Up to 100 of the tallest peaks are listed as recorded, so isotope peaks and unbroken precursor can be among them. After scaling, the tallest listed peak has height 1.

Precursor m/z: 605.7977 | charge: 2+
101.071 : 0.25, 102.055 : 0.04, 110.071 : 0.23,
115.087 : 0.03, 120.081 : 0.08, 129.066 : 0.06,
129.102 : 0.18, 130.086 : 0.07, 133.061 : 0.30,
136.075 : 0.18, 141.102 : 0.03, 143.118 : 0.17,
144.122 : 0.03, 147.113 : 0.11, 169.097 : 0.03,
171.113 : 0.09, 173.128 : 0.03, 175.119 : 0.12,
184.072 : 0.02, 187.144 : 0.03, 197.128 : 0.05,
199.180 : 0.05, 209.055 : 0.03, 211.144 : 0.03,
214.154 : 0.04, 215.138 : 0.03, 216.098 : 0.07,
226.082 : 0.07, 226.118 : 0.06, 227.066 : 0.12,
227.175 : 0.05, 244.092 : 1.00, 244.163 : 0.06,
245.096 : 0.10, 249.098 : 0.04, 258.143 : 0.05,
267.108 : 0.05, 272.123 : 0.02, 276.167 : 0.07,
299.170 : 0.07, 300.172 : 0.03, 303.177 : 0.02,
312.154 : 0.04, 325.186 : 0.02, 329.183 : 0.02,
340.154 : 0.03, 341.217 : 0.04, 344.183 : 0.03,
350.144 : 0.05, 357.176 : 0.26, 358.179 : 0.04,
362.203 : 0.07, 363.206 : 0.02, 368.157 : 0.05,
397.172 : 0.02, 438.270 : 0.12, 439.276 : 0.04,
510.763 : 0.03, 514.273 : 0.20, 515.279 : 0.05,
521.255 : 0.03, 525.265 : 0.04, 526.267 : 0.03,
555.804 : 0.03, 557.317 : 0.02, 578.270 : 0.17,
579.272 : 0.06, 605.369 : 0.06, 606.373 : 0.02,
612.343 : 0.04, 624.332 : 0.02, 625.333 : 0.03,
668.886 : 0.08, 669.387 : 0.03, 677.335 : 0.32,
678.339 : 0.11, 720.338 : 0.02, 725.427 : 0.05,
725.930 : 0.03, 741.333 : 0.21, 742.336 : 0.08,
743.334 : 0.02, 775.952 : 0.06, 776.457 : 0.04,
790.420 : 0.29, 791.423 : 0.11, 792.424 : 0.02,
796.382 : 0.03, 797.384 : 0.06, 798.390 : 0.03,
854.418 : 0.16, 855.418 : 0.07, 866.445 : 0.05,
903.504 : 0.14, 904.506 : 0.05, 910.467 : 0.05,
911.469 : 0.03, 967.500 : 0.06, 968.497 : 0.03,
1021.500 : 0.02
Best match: DQILYGAM[+15.9949]QR
Confidence: 99%
Theoretical neutral mass: 1209.5812 Da; Precursor error: -0.3 ppm; Cleavages seen: 6 of 9; Protein match: Nuclear migration protein nudC (Dmel\CG31251, Q8IN95); Location: 56-65; Taxon: Drosophila melanogaster; Observed mass: 1209.581 Da; Order taken from the database: D1-Q2, G6-M8
Peak labels: [(101.071, "Imm-Q"), (136.075, "Imm-Y"), (175.119, "y1"), (216.098, "a2"), (226.082, "b2-H2O"), (227.066, "b2-NH3"), (244.092, "b2"), (245.096, "b2 13C"), (303.177, "y2"), (329.183, "a3"), (340.154, "b3-NH3"), (357.176, "b3"), (358.179, "b3 13C"), (514.273, "y5-CH4SO"), (515.279, "y5-CH4SO 13C"), (578.270, "y5"), (579.272, "y5 13C"), (677.335, "y6-CH4SO"), (678.339, "y6-CH4SO 13C"), (741.333, "y6"), (742.336, "y6 13C"), (743.334, "y6 13C2"), (790.420, "y7-CH4SO"), (791.423, "y7-CH4SO 13C"), (792.424, "y7-CH4SO 13C2"), (854.418, "y7"), (855.418, "y7 13C"), (903.504, "y8-CH4SO"), (904.506, "y8-CH4SO 13C"), (967.500, "y8"), (968.497, "y8 13C")]

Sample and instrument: Source organism: Drosophila melanogaster. Peptides were generated by digestion with trypsin. The instrument was Q Exactive, and the fragmentation method was HCD.